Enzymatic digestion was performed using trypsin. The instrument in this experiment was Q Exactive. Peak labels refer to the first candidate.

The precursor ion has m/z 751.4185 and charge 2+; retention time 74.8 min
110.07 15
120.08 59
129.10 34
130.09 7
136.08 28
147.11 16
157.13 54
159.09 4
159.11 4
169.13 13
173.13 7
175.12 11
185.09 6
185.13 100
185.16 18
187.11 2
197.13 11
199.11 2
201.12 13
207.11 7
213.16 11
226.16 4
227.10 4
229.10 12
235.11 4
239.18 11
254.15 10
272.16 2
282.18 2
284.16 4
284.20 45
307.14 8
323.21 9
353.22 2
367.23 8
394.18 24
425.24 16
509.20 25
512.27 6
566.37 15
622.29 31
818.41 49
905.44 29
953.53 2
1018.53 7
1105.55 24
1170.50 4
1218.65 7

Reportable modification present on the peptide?
Yes. Modification entry: carbamidomethylation on C13.

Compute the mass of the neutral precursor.
The m/z less the proton mass (1.00728), all multiplied by 2, is 1500.822 Da.

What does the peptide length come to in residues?
It has 14 residues.

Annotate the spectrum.
129.10: y1-H2O, 130.09: y1-NH3, 147.11: y1, 157.13: a2, 169.13: int. PV-CO, 173.13: int. IS-CO, 185.09: int. SP, 185.13: b2, 185.16: int. LV-CO, 197.13: int. PV, 201.12: int. IS, 213.16: int. LV, 284.16: int. SPV, 284.20: b3, 307.14: y2, 394.18: y3, 425.24: int. PVLD, 509.20: y4, 512.27: int. PVLDS, 622.29: y5, 818.41: y7, 905.44: y8, 1018.53: y9, 1105.55: y10, 1218.65: y11

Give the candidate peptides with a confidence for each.
* ALVISLSPVLDSC[Carbamidomethyl]K, probability 0.99

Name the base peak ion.
Identity of m/z 185.13: b2 - the first 2 residues (AL), charge 1+.

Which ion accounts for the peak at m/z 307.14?
It is y2 at m/z 307.14: the last 2 residues (CK), charge 1+.

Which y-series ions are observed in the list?
y1, y2, y3, y4, y5, y7, y8, y9, y10 and y11.